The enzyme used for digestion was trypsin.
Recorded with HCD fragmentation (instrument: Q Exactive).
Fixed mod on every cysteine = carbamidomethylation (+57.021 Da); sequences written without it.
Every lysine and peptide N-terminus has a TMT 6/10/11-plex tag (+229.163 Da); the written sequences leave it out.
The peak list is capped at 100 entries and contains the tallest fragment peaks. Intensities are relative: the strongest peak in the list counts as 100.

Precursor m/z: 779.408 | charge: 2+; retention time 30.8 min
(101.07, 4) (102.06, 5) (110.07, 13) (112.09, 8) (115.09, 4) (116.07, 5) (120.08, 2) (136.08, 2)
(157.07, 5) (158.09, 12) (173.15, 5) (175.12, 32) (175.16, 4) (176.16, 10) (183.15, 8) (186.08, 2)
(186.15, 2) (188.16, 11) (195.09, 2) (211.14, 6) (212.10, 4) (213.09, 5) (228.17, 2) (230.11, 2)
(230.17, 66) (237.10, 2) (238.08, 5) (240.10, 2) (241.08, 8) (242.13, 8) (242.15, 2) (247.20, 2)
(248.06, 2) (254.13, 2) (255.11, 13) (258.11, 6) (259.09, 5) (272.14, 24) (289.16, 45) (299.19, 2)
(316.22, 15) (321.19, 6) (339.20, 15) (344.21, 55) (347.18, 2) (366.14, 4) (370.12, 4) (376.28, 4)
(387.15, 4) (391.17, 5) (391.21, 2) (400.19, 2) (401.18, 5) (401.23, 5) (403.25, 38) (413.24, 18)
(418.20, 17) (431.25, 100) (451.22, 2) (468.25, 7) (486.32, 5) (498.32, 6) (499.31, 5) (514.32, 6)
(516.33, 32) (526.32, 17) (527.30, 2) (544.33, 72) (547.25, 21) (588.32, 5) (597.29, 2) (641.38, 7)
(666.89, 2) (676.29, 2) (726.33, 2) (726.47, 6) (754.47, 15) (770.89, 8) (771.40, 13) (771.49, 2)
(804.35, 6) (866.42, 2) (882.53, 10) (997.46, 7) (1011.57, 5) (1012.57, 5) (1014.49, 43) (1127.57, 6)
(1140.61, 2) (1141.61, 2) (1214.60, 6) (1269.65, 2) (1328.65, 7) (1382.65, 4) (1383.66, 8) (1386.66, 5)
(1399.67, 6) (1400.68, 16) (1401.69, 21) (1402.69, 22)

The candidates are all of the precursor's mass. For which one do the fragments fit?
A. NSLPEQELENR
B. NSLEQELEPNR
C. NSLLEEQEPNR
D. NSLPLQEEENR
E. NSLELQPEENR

Choose D, NSLPLQEEENR. b and y ions matched: 12 for A, 9 for B, 9 for C, 18 for D and 13 for E.

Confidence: 99%
Fragment annotation: 175.12: y1, 289.16: y2, 418.20: y3, 547.25: y4, 676.29: y5, 804.35: y6, 1014.49: y8, 1127.57: y9, 1214.60: y10, 344.21: b1, 431.25: b2, 544.33: b3, 641.38: b4, 754.47: b5, 882.53: b6, 1011.57: b7, 1140.61: b8, 1269.65: b9, 158.09: y1-NH3, 272.14: y2-NH3, 400.19: y3-H2O, 401.18: y3-NH3, 997.46: y8-NH3, 413.24: b2-H2O, 526.32: b3-H2O, 527.30: b3-NH3, 316.22: a1, 403.25: a2, 516.33: a3, 726.47: a5, 770.89: precursor-NH3²⁺, 183.15: int(LP-CO), 211.14: int(LP), 230.11: int(QE-CO), 240.10: int(QE-H2O), 241.08: int(EE-H2O), 242.15: int(LQ), 258.11: int(QE), 259.09: int(EE), 339.20: int(PLQ), 387.15: int(QEE), 468.25: int(PLQE), 597.29: int(PLQEE), 726.33: int(PLQEEE), 101.07: imm(Q), 102.06: imm(E), 112.09: imm(R-NH3), 230.17: cleaved tag, 771.40: precursor-NH3²⁺ isotope, 1012.57: b7 isotope, 1141.61: b8 isotope